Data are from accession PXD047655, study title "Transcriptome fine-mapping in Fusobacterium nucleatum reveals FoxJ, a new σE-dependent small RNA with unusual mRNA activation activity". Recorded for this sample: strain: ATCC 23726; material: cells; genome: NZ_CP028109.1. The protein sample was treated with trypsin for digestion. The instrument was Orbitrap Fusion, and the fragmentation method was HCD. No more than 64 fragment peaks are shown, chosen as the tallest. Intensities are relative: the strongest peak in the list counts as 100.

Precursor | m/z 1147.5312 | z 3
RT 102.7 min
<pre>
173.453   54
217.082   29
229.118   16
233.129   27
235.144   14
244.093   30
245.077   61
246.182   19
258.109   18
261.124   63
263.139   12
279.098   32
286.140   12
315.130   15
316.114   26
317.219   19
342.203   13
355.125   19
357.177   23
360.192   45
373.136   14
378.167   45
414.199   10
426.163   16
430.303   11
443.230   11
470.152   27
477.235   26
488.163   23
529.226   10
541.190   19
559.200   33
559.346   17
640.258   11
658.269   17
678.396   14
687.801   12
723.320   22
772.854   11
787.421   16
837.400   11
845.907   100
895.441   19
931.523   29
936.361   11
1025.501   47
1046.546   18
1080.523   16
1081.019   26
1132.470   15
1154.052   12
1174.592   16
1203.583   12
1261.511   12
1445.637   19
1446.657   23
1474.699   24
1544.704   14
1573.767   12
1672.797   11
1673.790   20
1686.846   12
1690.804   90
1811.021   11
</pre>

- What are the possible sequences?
  DEAGDAVDYVVEQPYVPFGNNDDRTDELAVK
Estimated confidence: confident
Runners-up: n/a

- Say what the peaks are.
  m/z 246.182: y2
m/z 317.219: y3
m/z 430.303: y4
m/z 559.346: y5
m/z 931.523: y8
m/z 1046.546: y9
m/z 1690.804: y15
m/z 845.907: y15^2
m/z 895.441: y16^2
m/z 1025.501: y18^2
m/z 1154.052: y20^2
m/z 1203.583: y21^2
m/z 245.077: b2
m/z 316.114: b3
m/z 373.136: b4
m/z 488.163: b5
m/z 559.200: b6
m/z 658.269: b7
m/z 936.361: b9
m/z 1672.797: y15-18
m/z 1673.790: y15-17
m/z 837.400: y15-17^2
m/z 1080.523: y19-18^2
m/z 1081.019: y19-17^2
m/z 355.125: b4-18
m/z 470.152: b5-18
m/z 541.190: b6-18
m/z 640.258: b7-18
m/z 217.082: a2
m/z 229.118: internal VE
m/z 233.129: internal PY-28
m/z 235.144: internal YV-28
m/z 244.093: internal AGD
m/z 258.109: internal EQ
m/z 261.124: internal PY
m/z 263.139: internal YV
m/z 279.098: internal DY
m/z 286.140: internal DAV
m/z 315.130: internal AGDA
m/z 357.177: internal VEQ
m/z 360.192: internal PYV
m/z 378.167: internal VDY
m/z 477.235: internal VDYV